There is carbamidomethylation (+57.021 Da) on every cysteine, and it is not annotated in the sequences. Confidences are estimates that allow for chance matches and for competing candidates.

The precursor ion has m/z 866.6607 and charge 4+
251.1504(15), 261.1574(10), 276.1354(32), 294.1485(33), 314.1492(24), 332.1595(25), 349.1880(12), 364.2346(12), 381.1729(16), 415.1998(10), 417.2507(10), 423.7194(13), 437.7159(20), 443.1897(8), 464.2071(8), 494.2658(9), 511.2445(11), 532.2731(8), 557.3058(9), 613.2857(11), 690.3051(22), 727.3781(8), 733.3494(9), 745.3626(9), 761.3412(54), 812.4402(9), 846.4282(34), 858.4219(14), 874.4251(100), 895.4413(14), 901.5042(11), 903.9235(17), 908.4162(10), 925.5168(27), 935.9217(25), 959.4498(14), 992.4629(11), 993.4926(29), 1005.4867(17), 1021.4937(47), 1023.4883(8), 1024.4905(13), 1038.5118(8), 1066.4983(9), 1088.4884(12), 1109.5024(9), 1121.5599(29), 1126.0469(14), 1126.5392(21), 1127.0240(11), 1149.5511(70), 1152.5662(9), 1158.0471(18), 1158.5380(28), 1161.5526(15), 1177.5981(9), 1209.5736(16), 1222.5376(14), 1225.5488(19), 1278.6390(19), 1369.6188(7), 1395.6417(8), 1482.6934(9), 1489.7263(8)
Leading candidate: FRCPEALFQPSFLGMESAGIHETSYNSIM[+15.9949]K
Confidence in the match: 99%
Theoretical neutral mass: 3462.6047 Da | Error: +2.6 ppm | Share of listed intensity explained: 70% | Cleavages seen: 15 of 29 | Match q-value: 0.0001 | Precursor neutral mass: 3462.614 Da
Annotation:
251.1504(15) (internal IH), 261.1574(10) (internal LF), 276.1354(32) (y2-H2O), 294.1485(33) (y2), 314.1492(24) (internal PSF-H2O), 332.1595(25) (internal PSF), 349.1880(12) (unassigned), 364.2346(12) (unassigned), 381.1729(16) (b6^2), 415.1998(10) (unassigned), 417.2507(10) (unassigned), 423.7194(13) (unassigned), 437.7159(20) (b7^2), 443.1897(8) (unassigned), 464.2071(8) (b3), 494.2658(9) (y4), 511.2445(11) (b8^2), 532.2731(8) (unassigned), 557.3058(9) (unassigned), 613.2857(11) (y10^2), 690.3051(22) (b5), 727.3781(8) (unassigned), 733.3494(9) (a6), 745.3626(9) (unassigned), 761.3412(54) (b6), 812.4402(9) (unassigned), 846.4282(34) (a7), 858.4219(14) (unassigned), 874.4251(100) (b7), 895.4413(14) (unassigned), 901.5042(11) (unassigned), 903.9235(17) (y17-CH4SO^2), 908.4162(10) (unassigned), 925.5168(27) (unassigned), 935.9217(25) (y17^2), 959.4498(14) (y8), 992.4629(11) (y18^2), 993.4926(29) (a8), 1005.4867(17) (unassigned), 1021.4937(47) (b8), 1023.4883(8) (unassigned), 1024.4905(13) (y9-CH4SO), 1038.5118(8) (unassigned), 1066.4983(9) (unassigned), 1088.4884(12) (y9), 1109.5024(9) (y20^2), 1121.5599(29) (a9), 1126.0469(14) (y21-CH4SO^2), 1126.5392(21) (y21-CH4SO^2 M+1), 1127.0240(11) (unassigned), 1149.5511(70) (b9), 1152.5662(9) (unassigned), 1158.0471(18) (y21^2), 1158.5380(28) (unassigned), 1161.5526(15) (y10-CH4SO), 1177.5981(9) (unassigned), 1209.5736(16) (unassigned), 1222.5376(14) (unassigned), 1225.5488(19) (y10), 1278.6390(19) (unassigned), 1369.6188(7) (unassigned), 1395.6417(8) (y12), 1482.6934(9) (unassigned), 1489.7263(8) (y14-CH4SO)

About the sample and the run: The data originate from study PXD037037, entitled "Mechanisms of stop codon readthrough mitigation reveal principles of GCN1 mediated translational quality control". Species listed for the study: Caenorhabditis elegans and Homo sapiens. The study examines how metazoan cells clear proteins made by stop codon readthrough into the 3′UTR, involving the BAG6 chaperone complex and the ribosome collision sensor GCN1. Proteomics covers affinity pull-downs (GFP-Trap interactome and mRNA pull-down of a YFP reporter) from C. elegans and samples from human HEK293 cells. Digested with trypsin. The instrument in this experiment was Q Exactive HF; ions were fragmented by HCD.